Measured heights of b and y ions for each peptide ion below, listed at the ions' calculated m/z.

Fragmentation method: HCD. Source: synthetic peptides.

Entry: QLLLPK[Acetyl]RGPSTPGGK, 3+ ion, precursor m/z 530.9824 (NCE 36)
mz:147.1128 ab:9 y1
mz:204.1343 ab:8 y2
mz:242.1499 ab:6 b2
mz:261.1557 ab:6 y3
mz:355.2340 ab:3 b3
mz:358.2085 ab:31 y4
mz:459.2562 ab:3 y5
mz:513.7881 ab:3 y10 2+
mz:562.3146 ab:100 y11 2+
mz:618.8566 ab:20 y12 2+
mz:643.3409 ab:1 y7
mz:675.3986 ab:14 y13 2+
mz:700.3624 ab:3 y8
mz:856.4636 ab:1 y9
mz:1026.5691 ab:1 y10
mz:1123.6218 ab:15 y11

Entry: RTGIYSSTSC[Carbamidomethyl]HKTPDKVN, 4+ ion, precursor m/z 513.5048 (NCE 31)
mz:133.0608 ab:7 y1
mz:232.1292 ab:2 y2
mz:286.6556 ab:2 y5 2+
mz:296.1661 ab:2 b5 2+
mz:315.1775 ab:16 b3
mz:339.6821 ab:3 b6 2+
mz:360.2242 ab:2 y3
mz:428.2616 ab:100 b4
mz:429.5434 ab:2 y11 3+
mz:458.5541 ab:4 y12 3+
mz:469.7563 ab:3 y8 2+
mz:487.5648 ab:7 y13 3+
mz:493.9052 ab:2 b13 3+
mz:541.9193 ab:4 y14 3+
mz:549.7717 ab:3 y9 2+
mz:572.3038 ab:15 y5
mz:591.3250 ab:35 b5
mz:593.2877 ab:12 y10 2+
mz:607.2967 ab:2 b16 3+
mz:640.3195 ab:3 b17 3+
mz:643.8115 ab:19 y11 2+
mz:673.3515 ab:5 y6
mz:678.3569 ab:10 b6
mz:687.3275 ab:30 y12 2+
mz:689.8303 ab:1 b12 2+
mz:730.8436 ab:42 y13 2+
mz:765.3890 ab:2 b7
mz:801.4465 ab:2 y7
mz:812.3752 ab:6 y14 2+

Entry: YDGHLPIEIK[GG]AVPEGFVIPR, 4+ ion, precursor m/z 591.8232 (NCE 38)
mz:175.1190 ab:26 y1
mz:237.0926 ab:1 b4 2+
mz:272.1717 ab:62 y2
mz:279.0975 ab:2 b2
mz:316.2000 ab:2 y5 2+
mz:385.2558 ab:71 y3
mz:398.7030 ab:1 b7 2+
mz:457.7584 ab:16 y8 2+
mz:463.2243 ab:3 b8 2+
mz:473.1779 ab:38 b4
mz:484.3242 ab:100 y4
mz:507.2926 ab:1 y9 2+
mz:586.2620 ab:83 b5
mz:631.3926 ab:21 y5
mz:640.8353 ab:2 b10 2+
mz:683.3148 ab:12 b6
mz:688.4141 ab:70 y6
mz:725.8881 ab:2 b12 2+
mz:796.3988 ab:12 b7
mz:817.4567 ab:28 y7
mz:914.5094 ab:59 y8
mz:925.4414 ab:31 b8
mz:1013.5778 ab:6 y9
mz:1038.5255 ab:17 b9
mz:1084.6150 ab:8 y10
mz:1280.6633 ab:2 b10
mz:1351.7004 ab:1 b11
mz:1450.7689 ab:3 b12

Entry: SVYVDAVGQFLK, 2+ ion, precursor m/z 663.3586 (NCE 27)
mz:147.1128 ab:5 y1
mz:187.1077 ab:25 b2
mz:260.1969 ab:3 y2
mz:350.1711 ab:41 b3
mz:407.2653 ab:6 y3
mz:449.2395 ab:5 b4
mz:535.3239 ab:4 y4
mz:564.2664 ab:3 b5
mz:570.3084 ab:15 y10 2+
mz:592.3453 ab:38 y5
mz:635.3035 ab:5 b6
mz:691.4138 ab:22 y6
mz:734.3719 ab:2 b7
mz:762.4509 ab:24 y7
mz:877.4778 ab:100 y8
mz:976.5462 ab:49 y9
mz:1139.6095 ab:56 y10

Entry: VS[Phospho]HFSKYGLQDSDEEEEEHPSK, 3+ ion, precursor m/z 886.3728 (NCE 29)
mz:147.1128 ab:7 y1
mz:234.1448 ab:12 y2
mz:331.1976 ab:100 y3
mz:468.2565 ab:20 y4
mz:597.2991 ab:14 y5
mz:658.2679 ab:9 y11 2+
mz:726.3417 ab:18 y6
mz:779.8106 ab:11 y13 2+
mz:836.3527 ab:8 y14 2+
mz:855.3843 ab:27 y7
mz:864.8634 ab:15 y15 2+
mz:946.3950 ab:18 y16 2+
mz:984.4269 ab:27 y8
mz:1010.4425 ab:15 y17 2+
mz:1053.9585 ab:38 y18 2+
mz:1095.4310 ab:6 b18 2+
mz:1113.4695 ab:18 y9
mz:1127.4928 ab:49 y19 2+
mz:1228.4965 ab:17 y10
mz:1315.5284 ab:22 y11
mz:1430.5554 ab:21 y12
mz:1558.6140 ab:5 y13

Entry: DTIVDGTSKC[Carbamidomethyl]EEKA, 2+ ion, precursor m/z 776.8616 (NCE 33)
mz:217.0819 ab:100 b2
mz:218.1499 ab:39 y2
mz:330.1660 ab:70 b3
mz:347.1925 ab:16 y3
mz:429.2344 ab:9 b4
mz:505.2346 ab:18 y9 2+
mz:562.7480 ab:12 y10 2+
mz:612.2823 ab:23 y11 2+
mz:636.2657 ab:32 y5
mz:668.8243 ab:11 y12 2+
mz:764.3607 ab:9 y6
mz:851.3928 ab:23 y7
mz:1009.4619 ab:47 y9
mz:1124.4888 ab:77 y10
mz:1206.5306 ab:12 b11
mz:1223.5573 ab:44 y11
mz:1335.5732 ab:9 b12

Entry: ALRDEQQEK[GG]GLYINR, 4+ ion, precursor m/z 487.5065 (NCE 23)
mz:175.1190 ab:3 y1
mz:201.6266 ab:10 y3 2+
mz:283.1583 ab:34 y4 2+
mz:289.1619 ab:56 y2
mz:341.2296 ab:5 b3
mz:357.1825 ab:23 b6 2+
mz:402.2459 ab:100 y3
mz:421.2118 ab:15 b7 2+
mz:456.2565 ab:6 b4
mz:461.5723 ab:11 b11 3+
mz:485.7331 ab:11 b8 2+
mz:489.2800 ab:15 y7 2+
mz:515.9267 ab:5 b12 3+
mz:553.8013 ab:18 y8 2+
mz:565.3093 ab:86 y4
mz:585.2991 ab:15 b5
mz:588.2992 ab:17 y13 3+
mz:617.8306 ab:14 y9 2+
mz:625.9939 ab:5 y14 3+
mz:635.3127 ab:12 b10 2+
mz:691.8548 ab:66 b11 2+
mz:713.3577 ab:15 b6
mz:735.4148 ab:10 y6
mz:773.3864 ab:39 b12 2+
mz:841.4163 ab:13 b7
mz:970.4589 ab:10 b8

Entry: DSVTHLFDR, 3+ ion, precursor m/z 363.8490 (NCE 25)
mz:175.1190 ab:15 y1
mz:203.0663 ab:11 b2
mz:275.6528 ab:2 y4 2+
mz:290.1459 ab:7 y2
mz:344.1823 ab:64 y5 2+
mz:394.7061 ab:100 y6 2+
mz:437.2143 ab:32 y3
mz:444.2403 ab:30 y7 2+
mz:487.7563 ab:15 y8 2+
mz:550.2984 ab:55 y4
mz:687.3573 ab:17 y5
mz:788.4050 ab:9 y6

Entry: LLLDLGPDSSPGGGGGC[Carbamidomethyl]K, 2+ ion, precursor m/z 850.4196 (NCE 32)
mz:147.1128 ab:2 y1
mz:227.1754 ab:63 b2
mz:307.1435 ab:2 y2
mz:340.2595 ab:6 b3
mz:364.1649 ab:3 y3
mz:421.1864 ab:4 y4
mz:455.2864 ab:36 b4
mz:478.2079 ab:9 y5
mz:535.2293 ab:10 y6
mz:538.2273 ab:13 y12 2+
mz:566.7380 ab:8 y13 2+
mz:568.3705 ab:2 b5
mz:592.2508 ab:8 y7
mz:623.2800 ab:4 y14 2+
mz:625.3920 ab:3 b6
mz:689.3035 ab:100 y8
mz:776.3356 ab:23 y9
mz:863.3676 ab:26 y10
mz:978.3945 ab:8 y11
mz:1075.4473 ab:63 y12
mz:1132.4688 ab:95 y13
mz:1245.5529 ab:19 y14
mz:1360.5797 ab:17 y15
mz:1473.6638 ab:7 y16

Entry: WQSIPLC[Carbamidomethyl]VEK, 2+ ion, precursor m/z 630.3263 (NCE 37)
mz:147.1128 ab:10 y1
mz:276.1554 ab:15 y2
mz:315.1452 ab:30 b2
mz:373.1993 ab:9 y6 2+
mz:375.2238 ab:18 y3
mz:402.1772 ab:14 b3
mz:535.2545 ab:44 y4
mz:648.3385 ab:8 y5
mz:745.3913 ab:100 y6
mz:858.4753 ab:6 y7
mz:945.5074 ab:14 y8
mz:1073.5659 ab:1 y9

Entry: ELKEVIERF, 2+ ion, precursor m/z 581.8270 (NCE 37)
mz:166.0863 ab:3 y1
mz:243.1339 ab:5 b2
mz:322.1874 ab:14 y2
mz:371.2289 ab:3 b3
mz:451.2299 ab:14 y3
mz:460.7636 ab:16 y7 2+
mz:499.2875 ab:9 b8 2+
mz:500.2715 ab:7 b4
mz:517.3057 ab:3 y8 2+
mz:564.3140 ab:43 y4
mz:599.3399 ab:3 b5
mz:663.3824 ab:71 y5
mz:792.4250 ab:100 y6
mz:920.5200 ab:34 y7
mz:1033.6040 ab:1 y8

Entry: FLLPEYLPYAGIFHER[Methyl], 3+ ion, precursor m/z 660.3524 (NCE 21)
mz:261.1598 ab:37 b2
mz:374.2438 ab:15 b3
mz:552.2853 ab:3 y9 2+
mz:602.3045 ab:1 y4
mz:608.8273 ab:1 y10 2+
mz:690.3589 ab:3 y11 2+
mz:754.8802 ab:2 y12 2+
mz:772.4100 ab:1 y6
mz:803.4066 ab:100 y13 2+
mz:859.9487 ab:18 y14 2+
mz:1103.5632 ab:5 y9